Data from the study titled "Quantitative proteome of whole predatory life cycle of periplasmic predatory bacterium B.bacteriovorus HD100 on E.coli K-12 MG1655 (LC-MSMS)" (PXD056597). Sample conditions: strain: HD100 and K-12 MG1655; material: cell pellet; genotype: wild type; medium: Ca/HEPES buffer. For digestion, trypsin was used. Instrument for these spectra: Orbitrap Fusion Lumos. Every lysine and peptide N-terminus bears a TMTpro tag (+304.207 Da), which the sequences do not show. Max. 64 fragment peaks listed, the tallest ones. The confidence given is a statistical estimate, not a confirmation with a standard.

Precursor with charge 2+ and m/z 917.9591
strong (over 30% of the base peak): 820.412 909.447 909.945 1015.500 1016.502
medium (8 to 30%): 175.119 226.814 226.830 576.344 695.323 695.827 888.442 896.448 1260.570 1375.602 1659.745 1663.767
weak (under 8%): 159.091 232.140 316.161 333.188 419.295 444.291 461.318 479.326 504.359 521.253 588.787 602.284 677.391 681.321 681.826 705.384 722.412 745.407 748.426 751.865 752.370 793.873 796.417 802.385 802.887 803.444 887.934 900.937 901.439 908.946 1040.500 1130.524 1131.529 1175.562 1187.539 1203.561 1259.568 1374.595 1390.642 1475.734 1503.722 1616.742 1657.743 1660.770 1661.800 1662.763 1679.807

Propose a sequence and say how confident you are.
1) RDEDGYYWITGR (99%)

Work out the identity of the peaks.
mz,ion
159.091,immonium W
175.119,y1
232.140,y2
316.161,y3-NH3
333.188,y3
461.318,b1
576.344,b2
602.284,b7++
677.391,a3
695.323,b8++
705.384,b3
751.865,b9++
793.873,b10-NH3++
802.385,b10++
802.887,b10++ isotope
820.412,b4
908.946,prec-H2O++
909.447,prec-NH3++
1015.500,y8
1016.502,y8 isotope
1040.500,b6
1130.524,y9
1131.529,y9 isotope
1175.562,a7
1203.561,b7
1259.568,y10
1374.595,y11

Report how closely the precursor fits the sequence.
From the calculated m/z, 917.9558, an error of +3.6 ppm follows.